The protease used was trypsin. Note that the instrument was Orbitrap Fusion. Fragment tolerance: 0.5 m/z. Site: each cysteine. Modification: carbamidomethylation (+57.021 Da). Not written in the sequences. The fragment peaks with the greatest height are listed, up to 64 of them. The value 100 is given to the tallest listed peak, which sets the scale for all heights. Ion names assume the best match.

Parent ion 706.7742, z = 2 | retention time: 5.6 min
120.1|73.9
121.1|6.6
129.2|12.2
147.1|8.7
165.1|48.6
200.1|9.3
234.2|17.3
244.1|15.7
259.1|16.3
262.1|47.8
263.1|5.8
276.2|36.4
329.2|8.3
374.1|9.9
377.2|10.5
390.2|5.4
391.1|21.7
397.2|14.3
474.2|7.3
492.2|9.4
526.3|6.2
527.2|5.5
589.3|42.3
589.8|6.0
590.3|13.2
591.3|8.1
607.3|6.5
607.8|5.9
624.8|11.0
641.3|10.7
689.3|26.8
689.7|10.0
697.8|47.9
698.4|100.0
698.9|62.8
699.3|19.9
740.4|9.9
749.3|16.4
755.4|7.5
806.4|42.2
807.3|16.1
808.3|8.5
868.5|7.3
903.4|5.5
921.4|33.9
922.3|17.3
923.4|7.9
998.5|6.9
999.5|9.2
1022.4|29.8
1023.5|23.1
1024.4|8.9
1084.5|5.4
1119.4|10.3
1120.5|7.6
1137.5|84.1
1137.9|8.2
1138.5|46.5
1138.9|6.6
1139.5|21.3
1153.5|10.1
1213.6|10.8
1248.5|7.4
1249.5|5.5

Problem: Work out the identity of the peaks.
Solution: 259.1 b2-17, 262.1 y2, 276.2 b2, 374.1 b3-17, 377.2 y3, 391.1 b3, 492.2 y4 or b4, 589.3 y5, 607.3 b5, 697.8 precursor-18^2, 749.3 y6, 806.4 y7, 921.4 y8, 922.3 y8 13C, 1022.4 y9, 1023.5 y9 13C, 1119.4 y10-18, 1137.5 y10, 1248.5 y11-17, 1249.5 y11-17 13C

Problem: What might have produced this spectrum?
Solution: {"FQDTDGCPDDSR": 0.99}

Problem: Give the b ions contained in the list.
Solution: b2, b3 and b5.

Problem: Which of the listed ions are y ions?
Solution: y2, y3, y5, y6, y7, y8, y9 and y10.

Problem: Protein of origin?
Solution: Thrombospondin type 3 repeat (Nmar_1526, A9A4W8), residues 545 to 556.

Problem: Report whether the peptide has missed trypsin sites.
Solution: None present.